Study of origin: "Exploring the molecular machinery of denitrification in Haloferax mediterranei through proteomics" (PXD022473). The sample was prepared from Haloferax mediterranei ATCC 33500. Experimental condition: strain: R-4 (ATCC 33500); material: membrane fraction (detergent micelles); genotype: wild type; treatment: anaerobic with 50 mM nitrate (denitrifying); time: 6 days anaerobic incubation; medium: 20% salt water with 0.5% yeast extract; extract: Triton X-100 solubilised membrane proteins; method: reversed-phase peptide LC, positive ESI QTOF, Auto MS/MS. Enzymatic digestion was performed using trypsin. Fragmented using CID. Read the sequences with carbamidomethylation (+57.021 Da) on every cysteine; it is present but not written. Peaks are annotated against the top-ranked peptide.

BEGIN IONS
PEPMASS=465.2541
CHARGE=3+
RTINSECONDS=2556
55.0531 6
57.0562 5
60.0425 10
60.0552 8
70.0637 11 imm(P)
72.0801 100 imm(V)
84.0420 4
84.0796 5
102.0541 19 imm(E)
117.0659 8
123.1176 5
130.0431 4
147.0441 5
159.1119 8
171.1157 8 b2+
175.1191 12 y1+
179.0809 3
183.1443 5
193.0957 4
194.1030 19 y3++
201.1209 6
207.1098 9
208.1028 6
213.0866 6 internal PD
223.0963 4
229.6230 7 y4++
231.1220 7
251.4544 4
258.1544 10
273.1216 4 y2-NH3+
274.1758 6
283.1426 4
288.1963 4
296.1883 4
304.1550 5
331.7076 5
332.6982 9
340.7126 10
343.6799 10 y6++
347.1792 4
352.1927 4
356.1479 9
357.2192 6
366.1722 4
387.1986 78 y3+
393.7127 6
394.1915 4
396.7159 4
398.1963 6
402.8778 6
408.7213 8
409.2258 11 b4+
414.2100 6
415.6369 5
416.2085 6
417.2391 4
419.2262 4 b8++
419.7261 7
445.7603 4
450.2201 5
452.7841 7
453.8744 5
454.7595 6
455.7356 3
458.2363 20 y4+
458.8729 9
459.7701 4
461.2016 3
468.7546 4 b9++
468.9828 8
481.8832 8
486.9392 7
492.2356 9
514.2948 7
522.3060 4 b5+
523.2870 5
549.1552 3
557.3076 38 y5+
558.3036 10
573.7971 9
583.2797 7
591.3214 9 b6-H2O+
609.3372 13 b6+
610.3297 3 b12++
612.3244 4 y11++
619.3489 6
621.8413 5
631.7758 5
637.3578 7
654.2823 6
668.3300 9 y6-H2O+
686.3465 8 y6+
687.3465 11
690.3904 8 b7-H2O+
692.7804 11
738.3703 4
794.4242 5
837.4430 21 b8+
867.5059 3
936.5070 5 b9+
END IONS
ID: AVHTLSVEVAPDR
Confidence: very high, 99%
Molecular formula: C60H100N18O20
Calculated mass: 1392.7361 Da
Cleavages seen: 9 of 12
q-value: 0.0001
Protein match: DUF541 domain-containing protein (HFX_2019, I3R651)
Protein's organism: Haloferax mediterranei
Observed mass: 1392.740 Da
Residues the ladder does not order: A1-V2, H3-T4, P11-D12